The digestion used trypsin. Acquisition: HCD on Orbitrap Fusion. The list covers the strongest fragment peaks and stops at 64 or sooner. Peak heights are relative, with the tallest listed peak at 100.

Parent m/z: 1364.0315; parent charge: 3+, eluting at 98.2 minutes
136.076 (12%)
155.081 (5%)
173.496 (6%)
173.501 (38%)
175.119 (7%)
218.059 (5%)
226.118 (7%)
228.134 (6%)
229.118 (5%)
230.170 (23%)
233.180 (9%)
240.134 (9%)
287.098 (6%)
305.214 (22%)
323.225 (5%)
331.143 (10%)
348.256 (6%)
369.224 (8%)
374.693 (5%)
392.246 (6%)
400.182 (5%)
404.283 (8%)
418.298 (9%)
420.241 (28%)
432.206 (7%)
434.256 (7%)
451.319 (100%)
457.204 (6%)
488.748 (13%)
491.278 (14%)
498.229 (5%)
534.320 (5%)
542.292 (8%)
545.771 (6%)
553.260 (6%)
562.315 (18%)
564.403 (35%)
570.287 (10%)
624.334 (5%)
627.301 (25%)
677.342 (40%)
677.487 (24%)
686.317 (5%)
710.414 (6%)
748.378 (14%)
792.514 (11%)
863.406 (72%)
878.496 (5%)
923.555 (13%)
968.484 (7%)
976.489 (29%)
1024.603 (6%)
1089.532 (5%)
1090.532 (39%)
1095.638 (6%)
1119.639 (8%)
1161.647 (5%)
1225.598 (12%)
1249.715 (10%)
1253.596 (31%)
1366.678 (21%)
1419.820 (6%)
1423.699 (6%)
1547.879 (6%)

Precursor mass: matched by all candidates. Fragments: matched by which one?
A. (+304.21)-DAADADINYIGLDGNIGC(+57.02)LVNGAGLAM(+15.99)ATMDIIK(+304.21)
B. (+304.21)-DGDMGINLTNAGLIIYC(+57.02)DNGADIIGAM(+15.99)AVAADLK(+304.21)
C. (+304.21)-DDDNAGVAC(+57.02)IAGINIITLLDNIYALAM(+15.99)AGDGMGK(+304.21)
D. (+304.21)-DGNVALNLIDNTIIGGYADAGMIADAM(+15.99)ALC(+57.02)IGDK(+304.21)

A
Count of matched b and y ions: 18 for A, 3 for B, 2 for C and 2 for D.

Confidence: confident
Annotated peaks:
  451.319 y1
  863.406 b6
  677.342 b4
  1090.532 b8
  564.403 y2
  1253.596 b9
  976.489 b7
  420.241 b1
  677.487 y3
  305.214 cleaved tag
  1366.678 b10
  562.315 b3
  748.378 b5
  491.278 b2
  923.555 y5
  1225.598 a9
  136.076 immonium Y
  792.514 y4
  1249.715 y9-CH4SO
  331.143 int. IGC(+57.02)
  1423.699 b11
  1419.820 y11-CH4SO
  1024.603 y6
  228.134 int. IN
  287.098 int. DGN
  1095.638 y7
  392.246 a1
  1547.879 y13-CH4SO
  534.320 a3
  229.118 int. DI
  400.182 int. LDGN
  218.059 int. GC(+57.02)